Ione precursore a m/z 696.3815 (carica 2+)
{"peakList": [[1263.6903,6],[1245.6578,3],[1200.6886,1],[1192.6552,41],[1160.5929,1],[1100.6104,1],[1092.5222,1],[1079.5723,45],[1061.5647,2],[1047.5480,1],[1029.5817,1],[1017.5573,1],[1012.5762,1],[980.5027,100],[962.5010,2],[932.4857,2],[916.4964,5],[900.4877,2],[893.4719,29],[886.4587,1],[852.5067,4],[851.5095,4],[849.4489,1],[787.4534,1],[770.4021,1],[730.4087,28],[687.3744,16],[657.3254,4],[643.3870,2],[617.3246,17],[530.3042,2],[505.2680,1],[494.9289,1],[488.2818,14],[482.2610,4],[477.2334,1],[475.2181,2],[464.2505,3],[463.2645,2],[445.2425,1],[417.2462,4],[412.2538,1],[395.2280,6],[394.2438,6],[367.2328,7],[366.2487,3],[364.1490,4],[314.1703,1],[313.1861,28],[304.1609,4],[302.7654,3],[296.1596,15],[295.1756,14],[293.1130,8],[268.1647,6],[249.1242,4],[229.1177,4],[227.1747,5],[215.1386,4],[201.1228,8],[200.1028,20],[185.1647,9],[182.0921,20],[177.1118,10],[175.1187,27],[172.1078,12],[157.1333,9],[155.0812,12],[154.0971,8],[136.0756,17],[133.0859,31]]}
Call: QALVSYLEAIER
Match confidence: secure, 99%
Formula: C62H102N16O20
Monoisotopic mass: 1390.7456 Da
Matched intensity: 72%
Bonds covered: 11 of 11
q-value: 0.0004
Order taken from the database: none
What each peak is: {"136.08": "immonium Y", "172.11": "a_2", "175.12": "y_1", "182.09": "b_2-H2O", "200.10": "b_2", "295.18": "b_3-H2O", "296.16": "b_3-NH3", "304.16": "y_2", "313.19": "b_3", "314.17": "LEA internal", "394.24": "b_4-H2O", "395.23": "b_4-NH3", "412.25": "b_4", "417.25": "y_3", "477.23": "YLEA internal", "482.26": "b_5-NH3", "488.28": "y_4", "617.32": "y_5", "687.37": "parent-H2O^2", "730.41": "y_6", "886.46": "b_8-H2O", "893.47": "y_7", "962.50": "y_8-H2O", "980.50": "y_8", "1061.56": "y_9-H2O", "1079.57": "y_9", "1192.66": "y_10", "1263.69": "y_11"}

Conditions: The proteins had been digested by trypsin. The measurements were made on Q Exactive.